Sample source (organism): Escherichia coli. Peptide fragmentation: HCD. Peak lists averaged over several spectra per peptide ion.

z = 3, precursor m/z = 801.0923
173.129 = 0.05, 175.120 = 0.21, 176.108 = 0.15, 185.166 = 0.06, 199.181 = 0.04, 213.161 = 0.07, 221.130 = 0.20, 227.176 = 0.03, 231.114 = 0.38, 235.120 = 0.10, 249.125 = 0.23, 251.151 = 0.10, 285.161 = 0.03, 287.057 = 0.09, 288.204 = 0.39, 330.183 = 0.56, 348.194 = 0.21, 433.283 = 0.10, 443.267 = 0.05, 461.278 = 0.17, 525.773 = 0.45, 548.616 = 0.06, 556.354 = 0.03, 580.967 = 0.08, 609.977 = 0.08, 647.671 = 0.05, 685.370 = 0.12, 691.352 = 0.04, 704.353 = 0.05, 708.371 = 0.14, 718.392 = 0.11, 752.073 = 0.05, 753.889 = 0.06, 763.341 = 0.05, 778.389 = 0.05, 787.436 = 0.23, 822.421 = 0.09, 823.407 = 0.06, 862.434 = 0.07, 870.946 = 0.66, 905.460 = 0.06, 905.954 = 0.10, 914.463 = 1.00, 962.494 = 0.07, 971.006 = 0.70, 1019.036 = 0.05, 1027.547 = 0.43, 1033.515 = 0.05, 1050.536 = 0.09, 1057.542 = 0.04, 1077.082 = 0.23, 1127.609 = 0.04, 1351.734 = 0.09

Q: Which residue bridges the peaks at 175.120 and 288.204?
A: The separation is 113.084, consistent with leucine or isoleucine (L/I) at residue mass 113.084.

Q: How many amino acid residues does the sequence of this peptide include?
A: The peptide is 20 residues long.

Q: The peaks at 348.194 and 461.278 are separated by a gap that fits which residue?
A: Observed 113.084, residue mass 113.084, matched to leucine or isoleucine (L/I).

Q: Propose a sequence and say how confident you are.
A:
1) FTVLISPHVNKDARDQYEIR (99%)

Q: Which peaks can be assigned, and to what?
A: 914.463: y15++; 971.006: y16++; 870.946: y14++; 330.183: b3-H2O; 525.773: y8++; 1027.547: y17++; 288.204: y2; 231.114: b2-H2O; 1077.082: y18++; 249.125: b2; 175.120: y1; 348.194: b3; 221.130: a2; 461.278: b4; 708.371: y5; 685.370: y17+++; 718.392: y18+++; 235.120: internal PH; 433.283: a4; 905.954: y15-NH3++; 1050.536: y8; 1351.734: b12; 822.421: y13++; 213.161: internal VL; 862.434: y14-NH3++; 905.460: y15-H2O++; 753.889: y12++; 185.166: internal VL-CO; 704.353: y11++; 1033.515: y8-NH3; 1019.036: y17-NH3++; 752.073: y19+++; 443.267: b4-H2O; 1057.542: b18++; 691.352: internal PHVNKD; 1127.609: y19++; 199.181: internal LI-CO; 227.176: internal LI; 556.354: b5-H2O